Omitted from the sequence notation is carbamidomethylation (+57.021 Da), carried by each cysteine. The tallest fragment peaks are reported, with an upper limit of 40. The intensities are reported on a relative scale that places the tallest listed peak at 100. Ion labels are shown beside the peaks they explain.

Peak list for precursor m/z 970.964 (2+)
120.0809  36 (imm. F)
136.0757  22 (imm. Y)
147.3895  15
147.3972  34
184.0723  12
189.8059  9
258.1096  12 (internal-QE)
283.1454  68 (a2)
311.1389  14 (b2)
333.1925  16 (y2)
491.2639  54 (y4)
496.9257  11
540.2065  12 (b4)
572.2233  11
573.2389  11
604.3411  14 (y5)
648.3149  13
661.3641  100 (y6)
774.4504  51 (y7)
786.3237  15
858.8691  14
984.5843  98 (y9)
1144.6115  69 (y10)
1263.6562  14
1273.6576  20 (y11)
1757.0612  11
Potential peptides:
* FYNDQECPILGIGTWK | almost certain, 99%
PTMs: only the fixed ones; Intensity explained: 77%; Protein match: Aldose reductase-like isoform X3 (LOC113492328, A0A7E5VBD7); Taxon: Trichoplusia ni; Measured neutral mass: 1939.913 Da; Order not shown by the fragments: F1-Y2, N3-D4, P8-I9, G13-T14, W15-K16

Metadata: The study's record names Spodoptera frugiperda and Trichoplusia ni. The sample: strain: High Five; material: cells; extract: tryptic peptides, high pH reversed-phase prefractionated; method: MaxQuant Andromeda peak list, HCD FTMS. Digestion: trypsin. Note that fragments of known charge are reported as if singly charged.